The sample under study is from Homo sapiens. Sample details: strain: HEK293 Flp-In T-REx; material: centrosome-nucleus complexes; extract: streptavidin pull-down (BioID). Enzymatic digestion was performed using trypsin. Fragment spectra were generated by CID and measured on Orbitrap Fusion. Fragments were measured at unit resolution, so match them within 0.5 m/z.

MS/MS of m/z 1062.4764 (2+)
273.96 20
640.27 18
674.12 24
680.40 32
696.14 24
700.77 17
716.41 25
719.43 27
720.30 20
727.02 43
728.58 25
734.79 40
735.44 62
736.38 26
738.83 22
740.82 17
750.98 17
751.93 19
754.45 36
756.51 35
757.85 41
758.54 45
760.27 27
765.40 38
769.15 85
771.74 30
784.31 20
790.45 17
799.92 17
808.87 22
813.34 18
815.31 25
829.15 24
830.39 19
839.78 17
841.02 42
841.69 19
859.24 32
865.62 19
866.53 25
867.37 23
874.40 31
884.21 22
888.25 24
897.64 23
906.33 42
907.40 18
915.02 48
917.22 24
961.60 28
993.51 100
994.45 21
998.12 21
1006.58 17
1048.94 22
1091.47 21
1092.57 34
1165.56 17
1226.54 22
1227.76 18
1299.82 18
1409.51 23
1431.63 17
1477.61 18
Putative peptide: GDTTVIENSDVSPETESSEK, 0.99
PTMs: none
Formula: C85H138N22O41
Error: -0.3 ppm
Cleavages seen: 6 of 19
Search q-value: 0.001
Source protein: Kinectin (KTN1, Q86UP2)
Residues: 1302-1321
Neutral mass: 2122.938 Da
Peptide ends: one end was not made by the enzyme
Peak annotations:
273.96 20 ?
640.27 18 ?
674.12 24 ?
680.40 32 y6
696.14 24 ?
700.77 17 ?
716.41 25 b7
719.43 27 ?
720.30 20 ?
727.02 43 ?
728.58 25 ?
734.79 40 ?
735.44 62 ?
736.38 26 ?
738.83 22 ?
740.82 17 ?
750.98 17 ?
751.93 19 ?
754.45 36 ?
756.51 35 ?
757.85 41 ?
758.54 45 ?
760.27 27 ?
765.40 38 ?
769.15 85 ?
771.74 30 ?
784.31 20 ?
790.45 17 ?
799.92 17 ?
808.87 22 ?
813.34 18 b8-NH3
815.31 25 ?
829.15 24 ?
830.39 19 b8
839.78 17 ?
841.02 42 ?
841.69 19 ?
859.24 32 ?
865.62 19 ?
866.53 25 ?
867.37 23 ?
874.40 31 ?
884.21 22 ?
888.25 24 ?
897.64 23 ?
906.33 42 y8
907.40 18 y8 iso1
915.02 48 ?
917.22 24 ?
961.60 28 ?
993.51 100 y9
994.45 21 y9 iso1
998.12 21 ?
1006.58 17 ?
1048.94 22 ?
1091.47 21 ?
1092.57 34 y10
1165.56 17 ?
1226.54 22 ?
1227.76 18 ?
1299.82 18 ?
1409.51 23 ?
1431.63 17 ?
1477.61 18 ?